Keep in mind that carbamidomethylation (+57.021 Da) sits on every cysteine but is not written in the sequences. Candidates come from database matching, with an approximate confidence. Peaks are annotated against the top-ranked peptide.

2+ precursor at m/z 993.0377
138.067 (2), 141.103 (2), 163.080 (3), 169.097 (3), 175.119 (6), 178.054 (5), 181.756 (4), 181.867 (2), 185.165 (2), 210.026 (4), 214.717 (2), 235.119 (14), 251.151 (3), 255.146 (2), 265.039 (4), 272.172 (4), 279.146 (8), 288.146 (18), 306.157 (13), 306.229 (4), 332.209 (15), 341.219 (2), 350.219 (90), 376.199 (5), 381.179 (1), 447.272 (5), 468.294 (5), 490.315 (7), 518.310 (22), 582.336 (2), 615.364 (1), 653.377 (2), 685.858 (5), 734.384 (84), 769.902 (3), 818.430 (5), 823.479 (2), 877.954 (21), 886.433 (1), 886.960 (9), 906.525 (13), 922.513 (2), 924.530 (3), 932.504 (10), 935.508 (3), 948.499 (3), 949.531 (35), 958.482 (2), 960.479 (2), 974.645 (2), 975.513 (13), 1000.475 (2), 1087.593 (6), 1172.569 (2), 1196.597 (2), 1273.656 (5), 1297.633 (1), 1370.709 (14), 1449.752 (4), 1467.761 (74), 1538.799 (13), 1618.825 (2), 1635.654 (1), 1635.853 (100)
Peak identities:
* 175.12 = y1 +R
* 272.17 = y2 +P
* 468.29 = y4 +PV
* 582.34 = y5 +N
* 653.38 = y6 +A
* 823.48 = y8 +GL
* 924.53 = y9 +T
* 1087.59 = y10 +Y
* 1273.66 = y12 +GE
* 1370.71 = y13 +P
* 685.86 = y13++
* 1467.76 = y14 +P
* 734.38 = y14++
* 1538.80 = y15 +A
* 769.90 = y15++
* 1635.85 = y16 +P
* 818.43 = y16++
* 886.96 = y17++ +H
* 350.22 = b3 +VIH
* 447.27 = b4 +P
* 518.31 = b5 +A
* 615.36 = b6 +P
* 255.15 = y2-NH3
* 906.53 = y9-H2O
* 1449.75 = y14-H2O
* 1618.83 = y16-NH3
* 877.95 = y17-H2O++
* 332.21 = b3-H2O
* 185.17 = a2
* 490.32 = a5
* 141.10 = internal PA-CO
* 169.10 = internal PA
* 235.12 = internal HP
* 251.15 = internal IH
* 306.16 = internal HPA
* 381.18 = internal PPGE
Best match: VIHPAPPGEYTGLANPVPR - high
Share of listed intensity explained: 80%
Neutral mass: 1984.061 Da
Stretches of unproven order: V1-I2, G8-E9, G12-L13, P16-V17

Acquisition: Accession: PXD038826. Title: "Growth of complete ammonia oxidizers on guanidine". This one is from Candidatus Nitrospira inopinata. Proteomics of the comammox bacterium Nitrospira inopinata grown on guanidine or ammonium as sole substrate. The design compares protein expression between the two substrate treatments, with replicate cultures. The digesting enzyme was trypsin. Fragmentation: HCD; instrument: Q Exactive HF.